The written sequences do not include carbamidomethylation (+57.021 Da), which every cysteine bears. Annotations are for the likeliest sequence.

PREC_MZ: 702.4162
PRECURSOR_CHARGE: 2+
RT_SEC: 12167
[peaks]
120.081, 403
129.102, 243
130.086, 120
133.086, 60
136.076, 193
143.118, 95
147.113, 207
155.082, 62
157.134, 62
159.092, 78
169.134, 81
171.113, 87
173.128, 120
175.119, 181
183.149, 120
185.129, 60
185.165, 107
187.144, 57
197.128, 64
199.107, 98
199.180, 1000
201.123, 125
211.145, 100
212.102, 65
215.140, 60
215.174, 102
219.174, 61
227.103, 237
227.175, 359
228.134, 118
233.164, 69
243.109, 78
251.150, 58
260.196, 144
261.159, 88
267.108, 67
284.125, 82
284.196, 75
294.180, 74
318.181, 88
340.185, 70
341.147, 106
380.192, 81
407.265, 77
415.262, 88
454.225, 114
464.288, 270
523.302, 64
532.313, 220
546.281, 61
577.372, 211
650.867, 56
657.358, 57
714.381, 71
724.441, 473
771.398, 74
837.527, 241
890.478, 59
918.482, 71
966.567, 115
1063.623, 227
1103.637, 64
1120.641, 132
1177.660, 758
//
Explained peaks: {"y1 +K": 147.113, "y2 +L": 260.196, "y3 +F": 407.265, "y4 +G": 464.288, "y5 +L": 577.372, "y6 +F": 724.441, "y7 +I": 837.527, "y8 +E": 966.567, "y9 +P": 1063.623, "y9++": 532.313, "y10 +G": 1120.641, "y11 +G": 1177.660, "b2 +LL": 227.175, "b3 +G": 284.196, "y1-H2O": 129.102, "y1-NH3": 130.086, "y9-H2O++": 523.302, "a2": 199.180, "internal-LG-CO": 143.118, "internal-GP": 155.082, "internal-LG": 171.113, "internal-PE-CO": 199.107, "internal-GGP": 212.102, "internal-PE": 227.103, "internal-LGG": 228.134, "internal-IF-CO": 233.164, "internal-IF": 261.159, "internal-GPE": 284.125, "internal-FLG": 318.181, "internal-PEI": 340.185, "internal-GGPE": 341.147, "internal-PEIFLG": 657.358, "immonium F": 120.081}
Proposed peptide: LLGGPEIFLGFLK
How sure: 99%
Alternative assignments: none in contention
Elemental formula: C70H110N14O16; Monoisotopic mass: 1402.8224 Da; Backbone bonds with an ion: 11 of 12; Protein match: Leukotriene A-4 hydrolase (LTA4H, P09960)

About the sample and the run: Organism(s): Homo sapiens. Experimental condition: run type: fraction series; strain: HEK293; material: cells; dose: 250 µg peptide; fraction: 05. Fragment ions were generated by HCD.